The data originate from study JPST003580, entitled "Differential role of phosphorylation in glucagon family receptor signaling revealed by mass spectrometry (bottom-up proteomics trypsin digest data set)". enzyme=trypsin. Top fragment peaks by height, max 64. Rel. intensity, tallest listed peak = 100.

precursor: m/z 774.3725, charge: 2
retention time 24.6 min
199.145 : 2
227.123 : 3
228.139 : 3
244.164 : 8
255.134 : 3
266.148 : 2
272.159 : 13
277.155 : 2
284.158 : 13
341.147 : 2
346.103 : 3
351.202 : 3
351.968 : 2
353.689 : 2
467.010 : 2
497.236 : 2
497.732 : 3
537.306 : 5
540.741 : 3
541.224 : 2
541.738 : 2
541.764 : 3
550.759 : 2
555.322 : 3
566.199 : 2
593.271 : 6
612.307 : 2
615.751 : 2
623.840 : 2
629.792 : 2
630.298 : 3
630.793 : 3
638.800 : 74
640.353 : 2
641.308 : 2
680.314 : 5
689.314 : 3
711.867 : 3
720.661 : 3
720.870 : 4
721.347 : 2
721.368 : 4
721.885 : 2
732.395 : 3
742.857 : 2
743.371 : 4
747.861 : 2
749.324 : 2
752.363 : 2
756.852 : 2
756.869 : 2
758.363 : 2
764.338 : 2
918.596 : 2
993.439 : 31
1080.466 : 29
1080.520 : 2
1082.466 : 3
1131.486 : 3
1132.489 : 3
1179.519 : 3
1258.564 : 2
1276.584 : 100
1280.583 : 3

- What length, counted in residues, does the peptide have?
  Number of residues: 14.

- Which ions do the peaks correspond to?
  593.271 → y5
680.314 → y6
993.439 → y9
1080.466 → y10
540.741 → y10^2+
1179.519 → y11
1276.584 → y12
638.800 → y12^2+
689.314 → y13^2+
272.159 → b2
555.322 → b5
749.324 → y7-18
1258.564 → y12-18
629.792 → y12-18^2+
351.202 → b3-18
537.306 → b5-18
244.164 → a2
266.148 → internal-PVS-18
284.158 → internal-PVS
630.298 → y12-18^2+ isotope

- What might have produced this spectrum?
  1) [Carbamidomethyl]-LTPVSPESSSTEEK, 85%